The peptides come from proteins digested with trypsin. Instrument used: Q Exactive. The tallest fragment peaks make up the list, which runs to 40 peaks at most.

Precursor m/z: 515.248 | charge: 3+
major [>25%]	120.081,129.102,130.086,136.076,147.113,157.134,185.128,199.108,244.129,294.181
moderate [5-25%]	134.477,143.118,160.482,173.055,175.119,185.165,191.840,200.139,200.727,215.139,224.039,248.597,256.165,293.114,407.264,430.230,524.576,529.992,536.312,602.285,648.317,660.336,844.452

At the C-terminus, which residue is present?
K = lysine.

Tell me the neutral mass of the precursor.
Multiplying (m/z − 1.00728) by 3 gives a neutral mass of 1542.722 Da.

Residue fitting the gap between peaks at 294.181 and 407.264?
The gap is 113.083, which matches leucine or isoleucine (L/I), residue mass 113.084.

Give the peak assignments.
{"147.113": "y1 +K", "294.181": "y2 +F", "407.264": "y3 +I", "536.312": "y4 +E", "244.129": "b2 +KD", "430.230": "b4 +SV", "602.285": "b6 +GD", "129.102": "y1-H2O", "130.086": "y1-NH3", "173.055": "internal-GD", "293.114": "internal-YE", "120.081": "F immonium", "136.076": "Y immonium"}

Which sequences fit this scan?
* KDSVGDDQYEIFK: 99%